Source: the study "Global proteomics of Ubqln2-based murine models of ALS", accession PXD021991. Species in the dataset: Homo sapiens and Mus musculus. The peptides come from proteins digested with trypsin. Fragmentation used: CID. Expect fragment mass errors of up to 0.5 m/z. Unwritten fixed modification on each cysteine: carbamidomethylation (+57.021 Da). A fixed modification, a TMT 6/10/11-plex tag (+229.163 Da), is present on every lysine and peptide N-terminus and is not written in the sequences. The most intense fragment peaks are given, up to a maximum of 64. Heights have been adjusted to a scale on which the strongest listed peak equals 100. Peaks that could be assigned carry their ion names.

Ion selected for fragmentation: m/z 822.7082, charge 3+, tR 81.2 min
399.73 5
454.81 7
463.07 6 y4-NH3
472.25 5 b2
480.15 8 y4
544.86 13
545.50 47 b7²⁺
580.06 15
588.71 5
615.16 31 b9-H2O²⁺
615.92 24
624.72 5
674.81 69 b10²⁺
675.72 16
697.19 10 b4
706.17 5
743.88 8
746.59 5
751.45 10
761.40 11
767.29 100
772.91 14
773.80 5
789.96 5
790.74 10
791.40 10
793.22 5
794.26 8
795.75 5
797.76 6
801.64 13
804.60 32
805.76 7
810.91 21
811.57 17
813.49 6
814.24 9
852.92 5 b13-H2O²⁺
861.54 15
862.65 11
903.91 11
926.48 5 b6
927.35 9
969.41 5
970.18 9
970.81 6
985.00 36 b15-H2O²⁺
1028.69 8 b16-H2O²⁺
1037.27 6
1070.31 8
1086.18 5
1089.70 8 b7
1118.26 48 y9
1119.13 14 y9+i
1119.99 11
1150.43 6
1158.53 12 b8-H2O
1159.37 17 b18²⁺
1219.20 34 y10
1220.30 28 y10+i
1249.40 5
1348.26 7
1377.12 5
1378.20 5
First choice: NQPQTQYSATPNYTYSNEM [90%]
PTMs: only the fixed ones
Precursor mass error: +0.8 ppm
Matched intensity: 43%
Backbone bonds with an ion: 8 of 18
Neutral mass: 2465.103 Da